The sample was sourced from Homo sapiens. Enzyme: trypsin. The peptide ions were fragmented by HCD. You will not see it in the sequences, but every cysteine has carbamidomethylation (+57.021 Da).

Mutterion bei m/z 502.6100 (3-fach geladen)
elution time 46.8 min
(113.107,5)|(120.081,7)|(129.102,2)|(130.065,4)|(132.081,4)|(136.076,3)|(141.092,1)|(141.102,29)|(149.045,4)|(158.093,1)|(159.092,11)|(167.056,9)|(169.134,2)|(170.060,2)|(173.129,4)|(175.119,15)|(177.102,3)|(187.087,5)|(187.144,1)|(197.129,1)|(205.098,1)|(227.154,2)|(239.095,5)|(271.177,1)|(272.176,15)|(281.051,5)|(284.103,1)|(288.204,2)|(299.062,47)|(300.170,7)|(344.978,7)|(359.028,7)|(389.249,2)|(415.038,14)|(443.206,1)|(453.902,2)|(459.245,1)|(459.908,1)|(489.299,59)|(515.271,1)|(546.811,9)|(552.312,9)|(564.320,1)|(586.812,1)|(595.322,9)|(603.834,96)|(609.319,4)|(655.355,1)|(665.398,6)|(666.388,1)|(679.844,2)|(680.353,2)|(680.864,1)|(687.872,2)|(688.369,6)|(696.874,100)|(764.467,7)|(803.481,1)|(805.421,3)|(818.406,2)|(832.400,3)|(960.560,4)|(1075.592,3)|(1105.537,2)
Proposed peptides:
1. IWNDGRVLYTLR [0.90]
PTMs: none
Error: -4.6 ppm
Matched intensity: 64%
Bond coverage: 10 of 11
Identified fragments: 136.08 is imm Y, 158.09 is y1-NH3, 159.09 is imm W, 175.12 is y1, 271.18 is y2-NH3, 272.18 is a2, 288.20 is y2, 300.17 is b2, 389.25 is y3, 489.30 is y8 2+, 546.81 is y9 2+, 552.31 is y4, 595.32 is y10-NH3 2+, 603.83 is y10 2+, 665.40 is y5, 687.87 is y11-H2O 2+, 696.87 is y11 2+, 764.47 is y6, 960.56 is y8-NH3, 1075.59 is y9-NH3